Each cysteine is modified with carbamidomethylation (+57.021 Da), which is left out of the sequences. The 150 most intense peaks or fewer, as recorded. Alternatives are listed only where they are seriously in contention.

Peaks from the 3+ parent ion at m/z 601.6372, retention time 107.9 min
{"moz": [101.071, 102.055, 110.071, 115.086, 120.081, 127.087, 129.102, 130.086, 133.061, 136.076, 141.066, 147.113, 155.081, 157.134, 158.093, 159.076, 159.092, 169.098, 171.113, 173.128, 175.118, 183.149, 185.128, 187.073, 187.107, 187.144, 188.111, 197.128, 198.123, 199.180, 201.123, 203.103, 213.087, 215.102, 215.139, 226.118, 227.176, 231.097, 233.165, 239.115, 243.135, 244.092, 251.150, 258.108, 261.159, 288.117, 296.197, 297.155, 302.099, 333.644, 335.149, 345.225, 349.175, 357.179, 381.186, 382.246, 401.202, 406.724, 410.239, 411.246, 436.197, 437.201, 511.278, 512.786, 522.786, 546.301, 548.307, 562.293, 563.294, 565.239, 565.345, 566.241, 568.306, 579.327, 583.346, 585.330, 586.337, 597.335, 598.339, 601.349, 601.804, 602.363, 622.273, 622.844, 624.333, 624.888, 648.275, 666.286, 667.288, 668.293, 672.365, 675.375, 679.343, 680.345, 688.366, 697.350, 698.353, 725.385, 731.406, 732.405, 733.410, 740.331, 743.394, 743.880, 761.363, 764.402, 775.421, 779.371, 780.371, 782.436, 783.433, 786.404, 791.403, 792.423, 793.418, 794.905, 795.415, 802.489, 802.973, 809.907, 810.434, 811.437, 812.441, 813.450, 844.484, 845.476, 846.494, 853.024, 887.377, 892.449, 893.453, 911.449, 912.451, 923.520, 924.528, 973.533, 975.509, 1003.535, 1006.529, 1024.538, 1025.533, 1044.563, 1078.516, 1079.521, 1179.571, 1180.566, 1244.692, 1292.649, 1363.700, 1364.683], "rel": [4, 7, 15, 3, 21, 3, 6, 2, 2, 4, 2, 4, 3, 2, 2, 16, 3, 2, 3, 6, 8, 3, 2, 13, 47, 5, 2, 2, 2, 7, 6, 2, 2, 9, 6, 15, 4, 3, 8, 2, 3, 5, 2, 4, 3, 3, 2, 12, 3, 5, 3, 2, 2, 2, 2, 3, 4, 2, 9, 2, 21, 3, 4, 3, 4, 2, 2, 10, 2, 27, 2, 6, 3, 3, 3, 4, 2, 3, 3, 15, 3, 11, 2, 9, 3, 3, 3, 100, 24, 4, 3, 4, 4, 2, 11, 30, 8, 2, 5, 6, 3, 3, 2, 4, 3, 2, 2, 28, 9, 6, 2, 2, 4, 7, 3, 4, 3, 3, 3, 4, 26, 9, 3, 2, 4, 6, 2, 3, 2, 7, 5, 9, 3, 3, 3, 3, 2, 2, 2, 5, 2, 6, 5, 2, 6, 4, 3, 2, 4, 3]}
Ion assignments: 175.118 = y1, 335.149 = y2, 436.197 = y3, 565.239 = y4, 666.286 = y5, 333.644 = y5 2+, 779.371 = y6, 892.449 = y7, 1078.516 = y9, 1179.571 = y10, 1292.649 = y11, 1363.700 = y12, 794.905 = y14 2+, 563.294 = y15 3+, 215.102 = b2, 624.333 = b6, 725.385 = b7, 911.449 = b9, 1024.538 = b10, 158.093 = y1-NH3, 648.275 = y5-H2O, 761.363 = y6-H2O, 381.186 = y6-H2O 2+, 764.402 = b8-H2O, 1006.529 = b10-H2O, 187.107 = a2, 141.066 = int TG-H2O, 157.134 = int AL-CO, 159.076 = int TG, 185.128 = int AL, 187.144 = int LT-CO, 197.128 = int VP, 198.123 = int PQ-CO, 199.180 = int LI-CO, 203.103 = int TE-CO, 213.087 = int TE-H2O, 215.139 = int LT, 226.118 = int PQ, 227.176 = int LI, 231.097 = int TE, 243.135 = int EL, 288.117 = int TGE, 297.155 = int PQA, 401.202 = int LTGE, 410.239 = int PQAL, 568.306 = int PQALTG, 101.071 = immonium Q, 102.055 = immonium E, 188.111 = a2 13C, 411.246 = int PQAL 13C, 437.201 = y3 13C, 566.241 = y4 13C, 667.288 = y5 13C, 668.293 = y5 13C2, 780.371 = y6 13C, 893.453 = y7 13C, 912.451 = b9 13C, 1025.533 = b10 13C, 1079.521 = y9 13C, 1180.566 = y10 13C
Assignment: DVPQALTGELITETCR (prob. 0.99)
Modified residues: only the fixed ones | Formula: C75H127N21O28S | Calculated mass: 1801.8880 Da | Share of listed intensity explained: 54% | Bond coverage: 13 of 15 | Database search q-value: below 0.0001 | Neutral mass: 1801.890 Da | Order not fixed by the main ion series: P3-Q4, G8-E9
Looks chimeric with: DADQMSIAEIEKELGR (3+, m/z 602.30): 187.073 = b2, 302.099 = b3, 345.225 = y3, 602.363 = y5, 731.406 = y6, 844.484 = y7, 973.533 = y8, 1044.563 = y9

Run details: The protease used was trypsin. MS2 spectra: HCD, acquired on Orbitrap Exploris 480.